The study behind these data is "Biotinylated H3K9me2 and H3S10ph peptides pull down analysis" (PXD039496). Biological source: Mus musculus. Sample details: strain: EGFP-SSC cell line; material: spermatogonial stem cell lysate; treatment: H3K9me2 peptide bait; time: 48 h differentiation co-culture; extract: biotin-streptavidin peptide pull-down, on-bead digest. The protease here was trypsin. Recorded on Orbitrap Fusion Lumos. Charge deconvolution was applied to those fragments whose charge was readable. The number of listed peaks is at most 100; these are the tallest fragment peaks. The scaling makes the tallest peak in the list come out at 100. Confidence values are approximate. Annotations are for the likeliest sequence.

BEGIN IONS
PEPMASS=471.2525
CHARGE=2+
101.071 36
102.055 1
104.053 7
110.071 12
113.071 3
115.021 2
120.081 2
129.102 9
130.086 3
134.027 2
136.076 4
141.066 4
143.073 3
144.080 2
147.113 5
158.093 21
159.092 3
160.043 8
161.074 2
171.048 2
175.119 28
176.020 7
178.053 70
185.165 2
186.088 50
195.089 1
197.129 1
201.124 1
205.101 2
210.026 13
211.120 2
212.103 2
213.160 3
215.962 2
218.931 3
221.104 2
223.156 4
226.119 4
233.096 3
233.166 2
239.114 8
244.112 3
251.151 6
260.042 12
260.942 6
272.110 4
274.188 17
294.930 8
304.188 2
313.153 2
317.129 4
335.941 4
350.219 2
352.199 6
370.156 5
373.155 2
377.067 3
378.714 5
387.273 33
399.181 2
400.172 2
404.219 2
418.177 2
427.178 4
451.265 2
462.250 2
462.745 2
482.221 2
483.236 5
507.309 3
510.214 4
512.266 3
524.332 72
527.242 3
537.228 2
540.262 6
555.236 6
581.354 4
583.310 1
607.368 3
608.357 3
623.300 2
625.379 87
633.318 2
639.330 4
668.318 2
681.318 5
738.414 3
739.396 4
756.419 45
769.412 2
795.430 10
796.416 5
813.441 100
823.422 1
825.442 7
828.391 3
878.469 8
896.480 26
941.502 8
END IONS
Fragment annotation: y1 +R at 175.12 | y2 +V at 274.19 | y3 +I at 387.27 | y4 +H at 524.33 | y5 +T at 625.38 | y6 +M at 756.42 | y6²⁺ at 378.71 | y7 +G at 813.44 | b2 +(+57.02)-AG at 186.09 | b3 +M at 317.13 | b4 +T at 418.18 | b5 +H at 555.24 | b6 +I at 668.32 | y4-NH3 at 507.31 | y5-H2O at 607.37 | y5-NH3 at 608.36 | y5-H2O²⁺ at 304.19 | y6-H2O at 738.41 | y6-NH3 at 739.40 | y7-H2O at 795.43 | y7-NH3 at 796.42 | b5-H2O at 537.23 | a1 at 101.07 | a2 at 158.09 | a5 at 527.24 | p-H2O²⁺ at 462.25 | p-NH3²⁺ at 462.75 | p at 941.50 | int. IV-CO at 185.17 | int. MT-CO at 205.10 | int. TH-CO at 211.12 | int. IV at 213.16 | int. TH-H2O at 221.10 | int. HI-CO at 223.16 | int. MT at 233.10 | int. TH at 239.11 | int. HI at 251.15 | int. HIV at 350.22 | int. THI at 352.20 | int. MTH at 370.16 | int. GMTH at 427.18 | int. THIV at 451.27 | int. MTHI at 483.24 | immonium M at 104.05 | immonium H at 110.07
Candidates, best first:
- (+57.02)-AGMTHIVR, probable, 85%
- other, unlikely, 15%
Mods: carbamidomethylation on the N-terminus; Chemical formula: C39H68N14O11S; Calculated monoisotopic mass: 940.4913 Da; Bonds covered: 7 of 7; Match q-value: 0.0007; From protein: Large ribosomal subunit protein uL3 (Rpl3, P27659); Protein positions: 51-58; Observed mass: 940.490 Da; Stretches of unproven order: none